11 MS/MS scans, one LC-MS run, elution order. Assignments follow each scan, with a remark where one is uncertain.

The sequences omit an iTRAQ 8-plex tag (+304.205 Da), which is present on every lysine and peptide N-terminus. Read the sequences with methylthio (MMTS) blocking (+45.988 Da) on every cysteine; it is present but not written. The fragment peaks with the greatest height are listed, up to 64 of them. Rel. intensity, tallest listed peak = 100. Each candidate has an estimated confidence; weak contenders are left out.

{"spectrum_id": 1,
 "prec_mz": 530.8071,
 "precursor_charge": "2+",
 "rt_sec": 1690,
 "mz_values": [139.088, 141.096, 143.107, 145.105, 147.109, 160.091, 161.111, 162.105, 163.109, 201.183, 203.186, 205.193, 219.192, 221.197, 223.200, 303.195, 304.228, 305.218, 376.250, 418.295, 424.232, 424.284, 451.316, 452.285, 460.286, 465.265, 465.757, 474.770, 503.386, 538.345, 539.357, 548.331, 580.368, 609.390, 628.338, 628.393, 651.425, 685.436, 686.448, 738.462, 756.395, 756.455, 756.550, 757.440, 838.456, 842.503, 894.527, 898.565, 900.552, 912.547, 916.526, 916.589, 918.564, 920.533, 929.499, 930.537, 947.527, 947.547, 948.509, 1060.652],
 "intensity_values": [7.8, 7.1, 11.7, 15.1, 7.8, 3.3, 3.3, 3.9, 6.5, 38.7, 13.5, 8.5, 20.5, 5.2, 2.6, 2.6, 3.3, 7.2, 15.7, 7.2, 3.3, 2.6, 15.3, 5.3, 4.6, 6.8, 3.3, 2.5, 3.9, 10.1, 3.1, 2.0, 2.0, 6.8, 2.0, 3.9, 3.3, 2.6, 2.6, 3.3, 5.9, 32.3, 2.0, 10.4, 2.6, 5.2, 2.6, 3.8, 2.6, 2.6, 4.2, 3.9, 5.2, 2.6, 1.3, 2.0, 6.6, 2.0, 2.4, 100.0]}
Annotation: -
Rank 1: no peptide assigned

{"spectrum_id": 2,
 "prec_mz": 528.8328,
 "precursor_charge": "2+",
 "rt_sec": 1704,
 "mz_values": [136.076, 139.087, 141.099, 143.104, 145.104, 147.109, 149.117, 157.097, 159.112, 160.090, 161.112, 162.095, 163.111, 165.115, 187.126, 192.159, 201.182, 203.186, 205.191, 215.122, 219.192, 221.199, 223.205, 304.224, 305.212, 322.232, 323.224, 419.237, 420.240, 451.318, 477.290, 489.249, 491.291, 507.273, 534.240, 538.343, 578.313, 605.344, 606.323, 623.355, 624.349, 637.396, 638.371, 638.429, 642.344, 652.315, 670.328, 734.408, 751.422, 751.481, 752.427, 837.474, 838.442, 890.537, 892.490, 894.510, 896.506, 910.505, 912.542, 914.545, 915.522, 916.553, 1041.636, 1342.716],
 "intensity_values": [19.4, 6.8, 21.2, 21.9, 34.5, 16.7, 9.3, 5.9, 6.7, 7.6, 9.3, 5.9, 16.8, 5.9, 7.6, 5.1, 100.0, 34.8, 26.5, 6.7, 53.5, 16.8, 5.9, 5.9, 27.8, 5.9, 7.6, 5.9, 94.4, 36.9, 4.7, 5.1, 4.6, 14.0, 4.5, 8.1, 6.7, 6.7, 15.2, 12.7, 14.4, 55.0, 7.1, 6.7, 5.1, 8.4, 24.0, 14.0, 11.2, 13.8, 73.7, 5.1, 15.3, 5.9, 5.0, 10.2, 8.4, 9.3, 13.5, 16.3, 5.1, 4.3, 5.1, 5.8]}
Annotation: -
Rank 1: unidentified

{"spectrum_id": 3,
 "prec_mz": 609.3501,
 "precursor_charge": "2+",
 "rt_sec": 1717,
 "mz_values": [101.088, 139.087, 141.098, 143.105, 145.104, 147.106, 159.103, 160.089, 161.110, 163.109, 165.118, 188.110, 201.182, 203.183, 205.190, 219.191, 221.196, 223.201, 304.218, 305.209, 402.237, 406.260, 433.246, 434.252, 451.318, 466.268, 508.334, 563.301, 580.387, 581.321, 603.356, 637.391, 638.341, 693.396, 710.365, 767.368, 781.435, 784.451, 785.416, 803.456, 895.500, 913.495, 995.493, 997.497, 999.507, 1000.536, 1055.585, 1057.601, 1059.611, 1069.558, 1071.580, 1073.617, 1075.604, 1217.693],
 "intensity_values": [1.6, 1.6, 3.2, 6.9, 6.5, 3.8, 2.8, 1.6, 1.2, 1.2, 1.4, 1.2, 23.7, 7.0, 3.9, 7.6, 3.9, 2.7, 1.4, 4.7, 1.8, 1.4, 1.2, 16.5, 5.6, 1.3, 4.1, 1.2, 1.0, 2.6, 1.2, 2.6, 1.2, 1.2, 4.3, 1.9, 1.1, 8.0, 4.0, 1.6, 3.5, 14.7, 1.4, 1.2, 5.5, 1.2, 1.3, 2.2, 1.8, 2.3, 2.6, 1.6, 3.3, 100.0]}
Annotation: -
Rank 1: no confident match

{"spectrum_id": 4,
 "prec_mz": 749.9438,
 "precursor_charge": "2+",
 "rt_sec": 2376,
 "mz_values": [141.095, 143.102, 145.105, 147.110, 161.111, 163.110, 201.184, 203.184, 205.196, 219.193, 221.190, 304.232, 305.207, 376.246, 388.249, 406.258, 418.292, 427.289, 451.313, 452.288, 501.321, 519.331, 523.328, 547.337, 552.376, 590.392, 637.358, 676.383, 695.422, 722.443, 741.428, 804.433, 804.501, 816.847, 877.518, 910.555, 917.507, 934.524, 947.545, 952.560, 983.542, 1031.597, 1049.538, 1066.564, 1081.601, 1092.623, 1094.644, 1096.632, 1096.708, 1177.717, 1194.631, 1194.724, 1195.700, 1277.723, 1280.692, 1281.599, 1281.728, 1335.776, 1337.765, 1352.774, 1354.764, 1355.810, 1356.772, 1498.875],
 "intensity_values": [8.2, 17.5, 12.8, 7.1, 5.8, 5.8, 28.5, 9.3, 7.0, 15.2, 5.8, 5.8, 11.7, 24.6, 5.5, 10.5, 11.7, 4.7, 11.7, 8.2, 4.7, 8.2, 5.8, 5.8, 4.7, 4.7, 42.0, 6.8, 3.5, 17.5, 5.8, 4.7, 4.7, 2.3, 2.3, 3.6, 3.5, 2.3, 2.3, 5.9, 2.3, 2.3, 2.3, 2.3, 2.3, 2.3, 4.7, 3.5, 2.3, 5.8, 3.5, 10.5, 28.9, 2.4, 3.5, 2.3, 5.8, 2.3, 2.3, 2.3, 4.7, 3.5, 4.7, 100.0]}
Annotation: b1 418.292, y1 451.313, a2 519.331, b2 547.337, b3 676.383, precursor-NH3^2+ 741.428, b4 804.433, b5 917.507, y5-H2O 934.524, y5 952.560, y6 1081.601, precursor 1498.875
Rank 1: LEEQLMK (90%)

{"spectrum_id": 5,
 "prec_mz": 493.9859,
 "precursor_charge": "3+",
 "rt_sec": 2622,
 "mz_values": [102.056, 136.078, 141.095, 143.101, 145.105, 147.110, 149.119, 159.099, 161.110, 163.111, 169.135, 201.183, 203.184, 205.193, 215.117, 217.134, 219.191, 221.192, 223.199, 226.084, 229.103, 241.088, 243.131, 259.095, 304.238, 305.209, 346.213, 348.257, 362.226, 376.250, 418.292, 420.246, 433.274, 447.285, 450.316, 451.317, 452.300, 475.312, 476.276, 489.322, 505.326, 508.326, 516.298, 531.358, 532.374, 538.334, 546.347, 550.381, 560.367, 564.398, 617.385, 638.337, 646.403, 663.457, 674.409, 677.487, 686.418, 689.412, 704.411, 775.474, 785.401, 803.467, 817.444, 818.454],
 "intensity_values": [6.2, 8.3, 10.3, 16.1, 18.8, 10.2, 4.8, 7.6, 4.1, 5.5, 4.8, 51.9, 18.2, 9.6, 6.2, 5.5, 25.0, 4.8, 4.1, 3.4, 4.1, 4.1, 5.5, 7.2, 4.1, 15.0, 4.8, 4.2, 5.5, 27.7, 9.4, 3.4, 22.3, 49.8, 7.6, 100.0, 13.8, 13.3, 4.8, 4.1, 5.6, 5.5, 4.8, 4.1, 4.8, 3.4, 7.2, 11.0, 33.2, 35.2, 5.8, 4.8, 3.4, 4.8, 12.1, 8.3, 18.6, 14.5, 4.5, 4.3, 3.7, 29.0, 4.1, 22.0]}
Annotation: E immonium 102.056, a1 348.257, b1 376.250, b2 447.285, y1 451.317, y6-H2O^2+ 508.326, a3 532.374, b3 560.367, y2 564.398, b4 674.409, y3 677.487, b5 803.467
Rank 1: AALNELLK (95%)

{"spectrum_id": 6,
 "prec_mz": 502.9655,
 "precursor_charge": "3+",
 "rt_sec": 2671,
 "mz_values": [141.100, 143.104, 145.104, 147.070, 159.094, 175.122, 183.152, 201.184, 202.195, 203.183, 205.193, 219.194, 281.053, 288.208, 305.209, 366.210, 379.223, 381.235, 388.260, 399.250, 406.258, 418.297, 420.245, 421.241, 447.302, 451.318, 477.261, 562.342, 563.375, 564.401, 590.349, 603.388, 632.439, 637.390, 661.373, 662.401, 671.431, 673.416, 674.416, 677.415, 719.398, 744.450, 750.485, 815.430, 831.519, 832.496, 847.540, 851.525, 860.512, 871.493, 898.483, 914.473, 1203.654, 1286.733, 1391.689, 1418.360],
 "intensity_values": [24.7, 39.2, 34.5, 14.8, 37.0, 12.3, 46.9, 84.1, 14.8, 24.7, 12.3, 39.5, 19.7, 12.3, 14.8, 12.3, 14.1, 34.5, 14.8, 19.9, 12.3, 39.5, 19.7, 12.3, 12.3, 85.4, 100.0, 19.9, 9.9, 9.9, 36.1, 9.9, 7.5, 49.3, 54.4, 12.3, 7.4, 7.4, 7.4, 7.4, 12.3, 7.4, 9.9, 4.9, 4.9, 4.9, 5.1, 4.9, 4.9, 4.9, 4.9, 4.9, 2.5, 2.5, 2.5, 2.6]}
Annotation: -
Rank 1: not identified

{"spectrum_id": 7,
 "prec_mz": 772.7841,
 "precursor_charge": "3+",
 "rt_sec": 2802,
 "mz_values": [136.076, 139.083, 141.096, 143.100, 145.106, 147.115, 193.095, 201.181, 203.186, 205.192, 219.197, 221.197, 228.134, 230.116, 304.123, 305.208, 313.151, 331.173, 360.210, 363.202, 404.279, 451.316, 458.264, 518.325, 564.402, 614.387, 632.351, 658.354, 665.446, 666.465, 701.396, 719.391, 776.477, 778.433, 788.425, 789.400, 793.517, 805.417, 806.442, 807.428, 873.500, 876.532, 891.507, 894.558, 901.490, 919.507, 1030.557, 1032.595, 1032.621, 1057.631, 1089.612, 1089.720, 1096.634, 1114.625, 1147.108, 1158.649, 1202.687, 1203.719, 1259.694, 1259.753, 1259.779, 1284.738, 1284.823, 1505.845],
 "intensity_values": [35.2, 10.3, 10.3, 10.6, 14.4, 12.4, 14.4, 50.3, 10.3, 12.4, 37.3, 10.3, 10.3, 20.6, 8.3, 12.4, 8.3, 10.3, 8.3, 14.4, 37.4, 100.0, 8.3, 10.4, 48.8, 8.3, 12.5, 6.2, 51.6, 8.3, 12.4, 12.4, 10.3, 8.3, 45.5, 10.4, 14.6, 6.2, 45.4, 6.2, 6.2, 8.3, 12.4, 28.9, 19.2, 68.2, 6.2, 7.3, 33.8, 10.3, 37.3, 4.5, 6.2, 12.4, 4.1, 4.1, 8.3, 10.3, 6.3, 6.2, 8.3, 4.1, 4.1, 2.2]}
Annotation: -
Rank 1: no peptide assigned

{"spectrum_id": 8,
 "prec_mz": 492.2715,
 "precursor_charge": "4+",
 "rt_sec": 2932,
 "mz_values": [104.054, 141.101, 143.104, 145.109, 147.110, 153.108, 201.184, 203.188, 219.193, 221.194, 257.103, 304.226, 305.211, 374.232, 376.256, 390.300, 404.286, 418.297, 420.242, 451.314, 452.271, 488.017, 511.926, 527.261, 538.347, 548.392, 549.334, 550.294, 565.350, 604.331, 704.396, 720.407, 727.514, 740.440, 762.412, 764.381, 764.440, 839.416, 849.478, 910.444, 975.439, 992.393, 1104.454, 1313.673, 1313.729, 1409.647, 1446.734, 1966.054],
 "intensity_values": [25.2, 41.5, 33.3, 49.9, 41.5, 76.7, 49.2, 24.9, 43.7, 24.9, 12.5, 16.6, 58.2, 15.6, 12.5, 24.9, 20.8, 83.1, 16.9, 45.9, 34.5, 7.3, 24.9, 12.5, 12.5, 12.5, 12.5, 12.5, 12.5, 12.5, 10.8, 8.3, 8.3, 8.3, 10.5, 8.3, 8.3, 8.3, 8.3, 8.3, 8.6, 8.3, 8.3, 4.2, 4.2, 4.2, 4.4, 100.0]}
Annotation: -
Rank 1: unknown

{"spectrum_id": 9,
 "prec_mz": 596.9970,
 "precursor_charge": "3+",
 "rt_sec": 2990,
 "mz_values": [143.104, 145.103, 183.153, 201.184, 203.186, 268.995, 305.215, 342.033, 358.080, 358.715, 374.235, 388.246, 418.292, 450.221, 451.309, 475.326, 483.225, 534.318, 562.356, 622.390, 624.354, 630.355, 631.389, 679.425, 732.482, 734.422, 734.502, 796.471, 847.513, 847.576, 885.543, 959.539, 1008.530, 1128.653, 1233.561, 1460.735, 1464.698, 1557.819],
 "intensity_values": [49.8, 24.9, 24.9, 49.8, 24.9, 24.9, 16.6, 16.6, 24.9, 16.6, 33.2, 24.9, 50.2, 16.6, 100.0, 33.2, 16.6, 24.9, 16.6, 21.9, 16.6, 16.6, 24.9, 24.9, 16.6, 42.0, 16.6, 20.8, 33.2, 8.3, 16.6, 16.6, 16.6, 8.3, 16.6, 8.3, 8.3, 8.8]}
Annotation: -
Rank 1: no confident match

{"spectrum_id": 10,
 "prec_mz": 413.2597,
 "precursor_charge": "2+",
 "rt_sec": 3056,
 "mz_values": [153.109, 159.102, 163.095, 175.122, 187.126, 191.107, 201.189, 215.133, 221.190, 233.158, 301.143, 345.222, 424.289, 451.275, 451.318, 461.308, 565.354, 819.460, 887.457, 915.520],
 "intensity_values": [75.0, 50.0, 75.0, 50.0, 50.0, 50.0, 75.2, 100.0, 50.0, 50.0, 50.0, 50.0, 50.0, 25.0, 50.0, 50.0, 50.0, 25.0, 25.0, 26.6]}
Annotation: -
Rank 1: unknown

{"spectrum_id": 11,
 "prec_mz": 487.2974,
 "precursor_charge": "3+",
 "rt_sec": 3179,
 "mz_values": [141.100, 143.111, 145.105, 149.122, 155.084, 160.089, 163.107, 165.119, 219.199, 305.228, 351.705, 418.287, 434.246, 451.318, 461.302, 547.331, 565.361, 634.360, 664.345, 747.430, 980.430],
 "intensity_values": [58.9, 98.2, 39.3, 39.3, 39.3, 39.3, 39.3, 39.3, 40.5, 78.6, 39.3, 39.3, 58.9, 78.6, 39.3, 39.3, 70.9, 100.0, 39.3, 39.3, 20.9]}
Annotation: -
Rank 1: unassigned

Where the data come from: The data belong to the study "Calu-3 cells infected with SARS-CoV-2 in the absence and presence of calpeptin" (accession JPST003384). Species sampled: Homo sapiens. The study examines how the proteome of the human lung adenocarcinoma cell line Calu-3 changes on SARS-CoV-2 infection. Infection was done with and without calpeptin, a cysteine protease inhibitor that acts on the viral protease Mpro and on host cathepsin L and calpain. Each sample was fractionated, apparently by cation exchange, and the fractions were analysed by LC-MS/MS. Sample conditions: strain: Calu-3; material: cells. Digestion protease: trypsin. The instrument in this experiment was TripleTOF 5600.